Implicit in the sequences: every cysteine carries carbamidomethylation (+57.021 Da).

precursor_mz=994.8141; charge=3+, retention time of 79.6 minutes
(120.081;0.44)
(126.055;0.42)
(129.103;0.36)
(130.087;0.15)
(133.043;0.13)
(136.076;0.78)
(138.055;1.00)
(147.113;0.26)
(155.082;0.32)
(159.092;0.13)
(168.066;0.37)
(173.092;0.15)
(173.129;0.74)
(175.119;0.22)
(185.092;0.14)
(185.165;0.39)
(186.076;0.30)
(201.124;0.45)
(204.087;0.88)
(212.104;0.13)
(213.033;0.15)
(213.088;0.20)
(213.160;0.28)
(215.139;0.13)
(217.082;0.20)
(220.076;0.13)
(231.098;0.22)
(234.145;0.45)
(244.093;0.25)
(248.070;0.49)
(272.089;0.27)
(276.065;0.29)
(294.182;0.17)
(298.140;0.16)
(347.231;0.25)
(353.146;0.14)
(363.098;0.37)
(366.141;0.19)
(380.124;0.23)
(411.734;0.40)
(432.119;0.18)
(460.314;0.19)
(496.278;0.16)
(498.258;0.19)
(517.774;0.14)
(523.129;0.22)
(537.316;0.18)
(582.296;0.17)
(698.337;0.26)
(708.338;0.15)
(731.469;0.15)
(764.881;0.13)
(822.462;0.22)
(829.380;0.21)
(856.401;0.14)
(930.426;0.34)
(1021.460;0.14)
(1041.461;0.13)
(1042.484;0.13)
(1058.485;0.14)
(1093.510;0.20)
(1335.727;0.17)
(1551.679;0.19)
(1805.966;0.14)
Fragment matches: 147.113 y(1)+; 234.145 y(2)+; 347.231 y(3)+; 460.314 y(4)+; 731.469 y(7)+; 248.070 b(2)+; 363.098 b(3)+; 523.129 b(4)+; 129.103 y(1)-H2O+; 130.087 y(1)-NH3+; 220.076 a(2)+; 120.081 imm F; 133.043 imm C(cam)
Likeliest peptide: SCDCLQGFQLTHSLGGGTGSGMGTLLISK (0.45); SCDCLQGFQLTHSLGGGTGSGMGTLLLSK (0.45)

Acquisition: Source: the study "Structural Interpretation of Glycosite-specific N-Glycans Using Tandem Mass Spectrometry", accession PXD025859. Sample details: organism: Mus musculus; material: brain; treatment: sialidase. The peptides come from proteins digested with trypsin. Tandem mass spectra were obtained on Orbitrap Fusion Lumos by means of HCD fragmentation.